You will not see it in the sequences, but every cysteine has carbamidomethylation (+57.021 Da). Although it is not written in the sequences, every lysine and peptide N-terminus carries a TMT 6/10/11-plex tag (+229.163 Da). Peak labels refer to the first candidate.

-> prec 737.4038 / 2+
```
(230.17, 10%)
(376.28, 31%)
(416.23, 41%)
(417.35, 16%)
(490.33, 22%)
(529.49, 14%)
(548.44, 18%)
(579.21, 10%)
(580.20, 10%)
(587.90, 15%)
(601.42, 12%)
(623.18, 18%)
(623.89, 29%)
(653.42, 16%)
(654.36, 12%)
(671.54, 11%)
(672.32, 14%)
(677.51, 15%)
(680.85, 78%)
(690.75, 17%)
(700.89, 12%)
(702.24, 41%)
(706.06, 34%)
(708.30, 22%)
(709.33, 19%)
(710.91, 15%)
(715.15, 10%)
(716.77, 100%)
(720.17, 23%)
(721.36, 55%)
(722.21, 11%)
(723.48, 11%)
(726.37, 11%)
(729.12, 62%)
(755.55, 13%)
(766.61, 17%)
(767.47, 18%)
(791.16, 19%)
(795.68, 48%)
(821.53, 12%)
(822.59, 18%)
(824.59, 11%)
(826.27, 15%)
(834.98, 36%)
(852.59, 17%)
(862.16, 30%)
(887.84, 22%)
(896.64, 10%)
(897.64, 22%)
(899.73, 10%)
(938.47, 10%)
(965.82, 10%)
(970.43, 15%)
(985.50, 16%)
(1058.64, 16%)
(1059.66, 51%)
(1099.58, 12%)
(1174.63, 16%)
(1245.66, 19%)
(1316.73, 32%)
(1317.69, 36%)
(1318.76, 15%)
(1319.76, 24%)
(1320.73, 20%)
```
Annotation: y_1 (376.28) | y_2 (490.33) | y_3 (653.42) | y_4 (766.61) | y_6 (1058.64) | b_2 (416.23) | b_3 (579.21) | b_4 (708.30) | b_5 (821.53) | b_2 isotope (417.35)
Best hit: ADYELYNK
Posterior probability: 0.90
Not ruled out: n/a
Precursor mass error: +0.9 ppm; Intensity explained: 14%; Bond coverage: 6 of 7

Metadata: Origin (species): Homo sapiens. Experimental condition: run type: fraction series; strain: Jurkat; material: cells; health: T-cell acute lymphoblastic leukemia cell line; time: 4 hours; tmt channels: vehicle (DMSO) x3, ALV1 1 µM, ALV2 1 µM; fraction: 9. Cleavage enzyme: trypsin. Run on Orbitrap Fusion Lumos, fragmented with CID. Fragment masses are of low resolution, good to about 0.5 m/z.